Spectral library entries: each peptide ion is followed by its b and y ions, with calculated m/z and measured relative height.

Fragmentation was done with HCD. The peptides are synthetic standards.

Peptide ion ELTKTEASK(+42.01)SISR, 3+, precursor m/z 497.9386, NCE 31
175.12 6 y1
231.64 2 y4 2+
243.13 2 b2
262.15 18 y2
316.69 7 y5 2+
360.21 5 y6 2+
375.24 20 y3
462.27 100 y4
574.82 5 y10 2+
625.34 10 y11 2+
632.37 20 y5
681.88 2 y12 2+
702.37 2 b6
719.40 16 y6
773.40 3 b7
790.44 6 y7
860.44 5 b8
919.48 3 y8
1020.53 10 y9

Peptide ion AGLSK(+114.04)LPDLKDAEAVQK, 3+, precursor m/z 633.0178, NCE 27
129.07 4 b2
147.11 6 y1
242.15 9 b3
275.17 8 y2
329.18 5 b4
374.24 2 y3
444.74 6 y8 2+
445.28 5 y4
501.28 59 y9 2+
558.80 4 y10 2+
571.32 13 b5
574.32 4 y5
607.32 51 y11 2+
645.36 7 y6
663.87 37 y12 2+
684.40 26 b6
726.89 3 b13 2+
760.38 34 y7
762.41 6 b14 2+
784.94 36 y13 2+
811.94 5 b15 2+
828.45 100 y14 2+
875.97 2 b16 2+
884.99 11 y15 2+
888.48 6 y8
896.48 12 b8
913.50 11 y16 2+
1001.56 5 y9
1009.57 4 b9
1213.64 19 y11

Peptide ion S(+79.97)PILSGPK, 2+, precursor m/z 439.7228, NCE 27
147.11 3 y1
244.17 6 y2
301.19 9 y3
356.22 100 y7 2+
378.14 5 b3
388.22 25 y4
501.30 92 y5
614.39 54 y6
711.44 32 y7

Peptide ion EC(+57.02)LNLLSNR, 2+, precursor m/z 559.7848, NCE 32
175.12 11 y1
289.16 12 y2
290.08 43 b2
376.19 95 y3
403.16 6 b3
489.28 100 y4
495.26 2 y8 2+
517.21 3 b4
602.36 50 y5
630.29 3 b5
716.40 81 y6
829.49 56 y7
989.52 2 y8

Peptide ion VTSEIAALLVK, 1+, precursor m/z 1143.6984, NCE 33
147.11 11 y1
201.12 10 b2
246.18 21 y2
359.27 22 y3
417.20 31 b4
472.35 35 y4
530.28 30 b5
543.39 32 y5
601.32 37 b6
614.42 31 y6
672.36 100 b7
727.51 17 y7
785.44 70 b8
898.52 21 b9
997.59 5 b10